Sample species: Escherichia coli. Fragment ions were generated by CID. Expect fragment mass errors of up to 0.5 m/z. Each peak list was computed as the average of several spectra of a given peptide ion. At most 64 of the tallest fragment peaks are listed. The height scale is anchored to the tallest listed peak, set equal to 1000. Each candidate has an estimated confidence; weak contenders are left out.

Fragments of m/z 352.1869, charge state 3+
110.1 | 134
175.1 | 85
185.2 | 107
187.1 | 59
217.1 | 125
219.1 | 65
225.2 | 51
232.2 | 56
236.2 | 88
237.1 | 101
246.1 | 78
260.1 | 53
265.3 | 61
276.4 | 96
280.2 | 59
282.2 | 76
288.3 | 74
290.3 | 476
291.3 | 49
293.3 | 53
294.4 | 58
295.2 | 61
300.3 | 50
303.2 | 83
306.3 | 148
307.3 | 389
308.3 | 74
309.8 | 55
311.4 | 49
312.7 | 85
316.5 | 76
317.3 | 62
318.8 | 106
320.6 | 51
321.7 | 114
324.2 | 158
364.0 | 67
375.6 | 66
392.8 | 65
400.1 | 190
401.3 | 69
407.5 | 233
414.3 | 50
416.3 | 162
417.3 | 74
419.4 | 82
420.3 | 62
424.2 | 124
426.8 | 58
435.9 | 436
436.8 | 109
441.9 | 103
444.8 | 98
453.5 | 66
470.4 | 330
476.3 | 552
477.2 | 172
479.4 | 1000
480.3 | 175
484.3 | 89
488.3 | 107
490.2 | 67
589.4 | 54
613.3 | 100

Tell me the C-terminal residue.
It is arginine (R).

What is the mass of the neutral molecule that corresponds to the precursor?
The m/z less the proton mass (1.00728), all multiplied by 3, is 1053.539 Da.

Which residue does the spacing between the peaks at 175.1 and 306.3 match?
Subtraction gives 131.2, which matches the residue mass of methionine (M) (131.0).

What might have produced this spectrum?
PSGSLHGLMR (near certain, 99%)

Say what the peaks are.
110.1 = immonium H, 175.1 = y1, 185.2 = b2, 290.3 = b6++, 306.3 = y2, 307.3 = y5++, 318.8 = b7++, 407.5 = y7++, 419.4 = y3, 424.2 = b5-H2O, 435.9 = y8++, 470.4 = y9-H2O++, 476.3 = y4, 477.2 = y4 M+1, 479.4 = y9++, 613.3 = y5